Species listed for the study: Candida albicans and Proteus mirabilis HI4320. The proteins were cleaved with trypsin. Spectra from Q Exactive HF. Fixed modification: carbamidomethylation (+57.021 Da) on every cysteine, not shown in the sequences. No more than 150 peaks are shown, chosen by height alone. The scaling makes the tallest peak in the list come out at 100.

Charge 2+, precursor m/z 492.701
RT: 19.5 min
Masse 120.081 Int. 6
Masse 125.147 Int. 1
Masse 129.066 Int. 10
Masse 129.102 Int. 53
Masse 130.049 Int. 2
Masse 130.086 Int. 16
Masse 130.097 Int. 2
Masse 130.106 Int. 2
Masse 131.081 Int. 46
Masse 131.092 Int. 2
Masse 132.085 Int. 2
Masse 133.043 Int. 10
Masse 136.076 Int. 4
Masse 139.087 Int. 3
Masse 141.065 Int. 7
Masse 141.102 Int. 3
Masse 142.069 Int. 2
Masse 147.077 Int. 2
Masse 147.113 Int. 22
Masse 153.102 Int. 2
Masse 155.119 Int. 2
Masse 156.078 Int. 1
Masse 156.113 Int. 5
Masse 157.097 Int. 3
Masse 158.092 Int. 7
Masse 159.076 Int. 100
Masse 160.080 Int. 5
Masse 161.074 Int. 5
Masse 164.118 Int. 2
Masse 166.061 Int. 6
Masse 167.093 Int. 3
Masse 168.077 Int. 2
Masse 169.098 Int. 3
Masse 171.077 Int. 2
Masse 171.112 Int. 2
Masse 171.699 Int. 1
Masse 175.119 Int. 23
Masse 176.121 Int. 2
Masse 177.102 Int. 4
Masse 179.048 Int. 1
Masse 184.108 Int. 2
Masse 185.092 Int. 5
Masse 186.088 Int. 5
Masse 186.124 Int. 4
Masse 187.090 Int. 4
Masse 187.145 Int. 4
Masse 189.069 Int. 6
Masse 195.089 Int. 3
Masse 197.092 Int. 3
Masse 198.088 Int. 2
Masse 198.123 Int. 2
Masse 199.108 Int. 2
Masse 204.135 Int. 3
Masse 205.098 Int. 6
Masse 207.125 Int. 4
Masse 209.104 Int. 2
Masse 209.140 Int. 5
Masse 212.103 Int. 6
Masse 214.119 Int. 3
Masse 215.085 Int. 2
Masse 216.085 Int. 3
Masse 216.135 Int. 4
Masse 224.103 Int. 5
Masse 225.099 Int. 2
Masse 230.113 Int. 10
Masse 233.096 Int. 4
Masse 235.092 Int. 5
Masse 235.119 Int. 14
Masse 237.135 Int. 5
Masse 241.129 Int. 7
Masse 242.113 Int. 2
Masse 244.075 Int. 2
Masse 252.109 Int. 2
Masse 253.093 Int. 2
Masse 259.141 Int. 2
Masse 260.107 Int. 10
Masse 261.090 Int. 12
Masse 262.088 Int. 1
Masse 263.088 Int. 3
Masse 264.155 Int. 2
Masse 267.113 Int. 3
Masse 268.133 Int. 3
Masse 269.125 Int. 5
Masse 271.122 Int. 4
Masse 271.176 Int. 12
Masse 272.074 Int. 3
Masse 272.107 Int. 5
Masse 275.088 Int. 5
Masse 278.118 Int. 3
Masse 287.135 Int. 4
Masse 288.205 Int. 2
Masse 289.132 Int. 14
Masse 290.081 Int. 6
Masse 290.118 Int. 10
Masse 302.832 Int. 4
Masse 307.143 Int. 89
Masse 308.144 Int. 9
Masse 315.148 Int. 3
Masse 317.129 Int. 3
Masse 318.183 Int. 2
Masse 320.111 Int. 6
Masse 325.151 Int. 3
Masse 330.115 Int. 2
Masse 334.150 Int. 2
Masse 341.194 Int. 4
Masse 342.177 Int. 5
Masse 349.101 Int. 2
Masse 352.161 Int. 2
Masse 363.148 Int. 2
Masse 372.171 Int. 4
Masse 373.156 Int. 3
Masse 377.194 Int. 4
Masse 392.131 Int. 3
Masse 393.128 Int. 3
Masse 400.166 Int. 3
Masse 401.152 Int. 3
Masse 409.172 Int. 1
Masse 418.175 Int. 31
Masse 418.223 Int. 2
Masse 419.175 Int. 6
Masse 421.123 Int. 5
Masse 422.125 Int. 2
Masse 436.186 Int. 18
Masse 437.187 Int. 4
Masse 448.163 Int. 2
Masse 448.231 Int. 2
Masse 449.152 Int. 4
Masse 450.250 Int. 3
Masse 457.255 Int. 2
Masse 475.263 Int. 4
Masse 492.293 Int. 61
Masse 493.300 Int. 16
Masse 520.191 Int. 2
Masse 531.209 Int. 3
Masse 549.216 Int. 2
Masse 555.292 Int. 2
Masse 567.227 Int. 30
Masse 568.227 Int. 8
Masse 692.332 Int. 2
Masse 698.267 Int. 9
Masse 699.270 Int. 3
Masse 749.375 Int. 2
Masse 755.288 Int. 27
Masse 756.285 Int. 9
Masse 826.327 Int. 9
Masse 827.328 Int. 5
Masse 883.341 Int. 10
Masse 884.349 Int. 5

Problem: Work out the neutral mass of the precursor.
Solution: Applying (m/z − 1.00728) × 2 yields 983.387 Da.

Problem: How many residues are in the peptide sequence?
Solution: 9 residues in total.

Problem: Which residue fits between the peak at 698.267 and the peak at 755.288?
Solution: The separation is 57.021, consistent with glycine (G) at residue mass 57.021.

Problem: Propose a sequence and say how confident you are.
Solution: TGAGMMECK, confident

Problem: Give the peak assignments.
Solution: 129.066 int GA, 129.102 y1-H2O, 130.086 y1-NH3, 131.081 a2, 132.085 a2 13C, 133.043 imm(C(cam)), 141.065 b2-H2O, 142.069 b2-H2O 13C, 147.113 y1, 159.076 b2, 160.080 b2 13C, 161.074 int GM-CO, 186.088 int GAG, 189.069 int GM, 212.103 b3-H2O, 230.113 b3, 233.096 int ME-CO, 235.092 int MM-CO, 259.141 a4, 260.107 int AGM, 261.090 int ME, 262.088 int EC-CO, 263.088 int MM, 269.125 b4-H2O, 287.135 b4, 289.132 y2-H2O, 290.081 int EC, 290.118 y2-NH3, 307.143 y2, 308.144 y2 13C, 317.129 int GAGM, 320.111 int GMM, 392.131 int MME, 400.166 b5-H2O, 418.175 b5, 419.175 b5 13C, 421.123 int MEC, 422.125 int MEC 13C, 436.186 y3, 437.187 y3 13C, 449.152 int GMME, 531.209 b6-H2O, 549.216 b6, 567.227 y4, 568.227 y4 13C, 698.267 y5, 699.270 y5 13C, 755.288 y6, 756.285 y6 13C, 826.327 y7, 827.328 y7 13C, 883.341 y8, 884.349 y8 13C

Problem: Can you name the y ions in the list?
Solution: y1, y2, y3, y4, y5, y6, y7 and y8.

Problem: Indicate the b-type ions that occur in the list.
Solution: b2, b3, b4, b5 and b6.

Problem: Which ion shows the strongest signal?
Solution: m/z 159.076 is assigned as b2, that is, the first 2 residues (TG), charge 1+.

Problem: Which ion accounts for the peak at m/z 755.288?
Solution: Peak m/z 755.288 -> y6: the last 6 residues (GMMECK), charge 1+.